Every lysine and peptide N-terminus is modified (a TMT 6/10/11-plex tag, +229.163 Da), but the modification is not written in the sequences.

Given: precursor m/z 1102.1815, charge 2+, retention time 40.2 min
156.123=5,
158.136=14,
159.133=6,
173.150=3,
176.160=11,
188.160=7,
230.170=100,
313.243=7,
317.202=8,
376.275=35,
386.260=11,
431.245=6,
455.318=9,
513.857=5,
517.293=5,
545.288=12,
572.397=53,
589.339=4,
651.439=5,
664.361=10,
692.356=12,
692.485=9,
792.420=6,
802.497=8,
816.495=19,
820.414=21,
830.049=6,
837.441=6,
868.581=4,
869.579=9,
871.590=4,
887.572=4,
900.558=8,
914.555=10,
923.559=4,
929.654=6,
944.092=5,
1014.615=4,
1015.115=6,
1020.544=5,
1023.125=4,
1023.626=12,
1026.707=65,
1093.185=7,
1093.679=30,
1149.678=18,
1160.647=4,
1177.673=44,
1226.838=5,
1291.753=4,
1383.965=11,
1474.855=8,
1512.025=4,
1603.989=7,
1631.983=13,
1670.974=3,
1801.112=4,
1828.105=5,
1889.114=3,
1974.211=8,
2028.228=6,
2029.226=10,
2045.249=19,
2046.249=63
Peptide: SNNFQKPKPVK
Confidence: 99%
Close rivals: nothing close
PTMs: only the fixed ones | Molecular formula: C90[13C]16H175N21[15N]4O24 | Calculated mass: 2202.3660 Da | Precursor mass error: -8.0 ppm | Backbone bonds with an ion: 9 of 10 | Residues the ladder does not order: P9-V10
Matched peaks: whole tag 230.170; y5 1026.707; y3 572.397; b6 1177.673; y1 376.275; parent-NH3(2+) 1093.679; b5 820.414; b8(2+) 816.495; a6 1149.678; b8 1631.983; b3 545.288; b4 692.356; y6 1383.965; b10(2+) 914.555; a4 664.361; int. KP 455.318; y6(2+) 692.485; b1 317.202; a8 1603.989; parent-H2O(2+) 1093.185; a5 792.420; b2 431.245; y4 929.654; y8(2+) 830.049; y10(2+) 944.092; y5(2+) 513.857; b10 1828.105; int. PKPV 651.439; a3 517.293; b6(2+) 589.339; b6-NH3 1160.647; y7 1512.025

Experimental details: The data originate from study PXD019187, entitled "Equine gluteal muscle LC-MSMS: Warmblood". Source species: Equus caballus. The sample: strain: Warmblood; material: gluteus medius muscle; mixed groups: myofibrillar myopathy and control horses in one TMT10 set; extract: RIPA buffer protein extract, tryptic peptides. The proteins were cleaved with trypsin. MS used: Q Exactive HF.